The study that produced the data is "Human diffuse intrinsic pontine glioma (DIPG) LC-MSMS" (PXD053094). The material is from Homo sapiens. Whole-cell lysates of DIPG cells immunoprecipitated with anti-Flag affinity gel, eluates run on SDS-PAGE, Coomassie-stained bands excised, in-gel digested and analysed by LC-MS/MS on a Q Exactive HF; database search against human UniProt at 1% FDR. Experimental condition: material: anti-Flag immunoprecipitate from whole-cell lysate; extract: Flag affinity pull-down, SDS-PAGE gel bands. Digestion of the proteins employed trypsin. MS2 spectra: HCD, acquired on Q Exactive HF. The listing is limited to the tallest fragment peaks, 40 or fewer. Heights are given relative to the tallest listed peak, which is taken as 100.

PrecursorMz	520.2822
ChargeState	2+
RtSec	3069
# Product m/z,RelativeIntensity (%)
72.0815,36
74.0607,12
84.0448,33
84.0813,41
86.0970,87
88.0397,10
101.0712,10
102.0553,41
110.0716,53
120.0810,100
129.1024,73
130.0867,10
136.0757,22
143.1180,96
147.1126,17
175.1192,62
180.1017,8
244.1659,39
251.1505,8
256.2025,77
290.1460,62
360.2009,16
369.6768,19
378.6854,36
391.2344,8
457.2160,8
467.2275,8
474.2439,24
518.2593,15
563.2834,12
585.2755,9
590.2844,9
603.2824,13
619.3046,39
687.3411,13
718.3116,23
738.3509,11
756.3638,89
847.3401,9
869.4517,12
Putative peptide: (+57.02)-LIHTLDDR
Estimated confidence: 80%
Precursor neutral mass: 1038.550 Da
Annotation: 143.1180 -> a1; 756.3638 -> y6; 86.0970 -> imm L/I; 256.2025 -> a2; 290.1460 -> y2; 175.1192 -> y1; 110.0716 -> imm H; 619.3046 -> y5; 378.6854 -> y6(2+); 369.6768 -> y6-H2O(2+); 518.2593 -> y4; 869.4517 -> y7; 74.0607 -> imm T; 738.3509 -> y6-H2O; 88.0397 -> imm D; 251.1505 -> int(IH); 467.2275 -> int(HTLD)